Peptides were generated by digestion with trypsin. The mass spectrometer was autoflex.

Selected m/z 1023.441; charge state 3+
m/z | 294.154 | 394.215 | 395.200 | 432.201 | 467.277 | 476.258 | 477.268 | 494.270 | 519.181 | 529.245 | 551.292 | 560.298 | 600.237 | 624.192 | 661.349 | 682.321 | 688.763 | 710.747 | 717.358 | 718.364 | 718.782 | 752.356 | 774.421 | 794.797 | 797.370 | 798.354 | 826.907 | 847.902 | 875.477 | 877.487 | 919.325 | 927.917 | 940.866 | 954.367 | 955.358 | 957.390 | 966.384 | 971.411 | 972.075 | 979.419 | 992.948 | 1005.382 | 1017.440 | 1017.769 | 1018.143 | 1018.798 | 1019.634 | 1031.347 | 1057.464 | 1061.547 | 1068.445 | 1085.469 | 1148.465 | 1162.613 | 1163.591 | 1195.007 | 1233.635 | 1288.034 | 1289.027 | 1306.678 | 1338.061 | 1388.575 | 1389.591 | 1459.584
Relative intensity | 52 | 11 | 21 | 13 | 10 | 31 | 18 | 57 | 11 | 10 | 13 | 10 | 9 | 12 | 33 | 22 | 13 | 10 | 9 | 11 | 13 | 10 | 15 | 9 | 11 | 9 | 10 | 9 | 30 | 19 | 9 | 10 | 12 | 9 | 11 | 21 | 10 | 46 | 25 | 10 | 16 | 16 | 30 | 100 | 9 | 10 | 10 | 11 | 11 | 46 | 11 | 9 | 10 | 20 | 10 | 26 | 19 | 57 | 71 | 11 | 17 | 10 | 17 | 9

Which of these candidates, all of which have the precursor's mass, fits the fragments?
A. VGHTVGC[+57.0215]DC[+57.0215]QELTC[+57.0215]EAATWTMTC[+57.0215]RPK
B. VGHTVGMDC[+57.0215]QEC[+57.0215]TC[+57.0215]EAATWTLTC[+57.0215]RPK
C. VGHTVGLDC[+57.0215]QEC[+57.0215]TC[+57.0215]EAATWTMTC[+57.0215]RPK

Answer: B, VGHTVGMDC[+57.0215]QEC[+57.0215]TC[+57.0215]EAATWTLTC[+57.0215]RPK. Matching the b and y ions to the spectrum gives 7 for A, 19 for B and 7 for C.

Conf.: firm, 99%
Fragment assignments: y4 560.298 | y5 661.349 | y6 774.421 | y7 875.477 | y8 1061.547 | y9 1162.613 | y10 1233.635 | y12²⁺ 717.358 | y14²⁺ 847.902 | y15²⁺ 927.917 | y21²⁺ 1288.034 | y24³⁺ 971.411 | b3 294.154 | b4 395.200 | b5 494.270 | b6 551.292 | b7 682.321 | b8 797.370 | b9 957.390 | b10 1085.469 | b5-H2O 476.258 | precursor-H2O³⁺ 1017.440 | precursor-NH3³⁺ 1017.769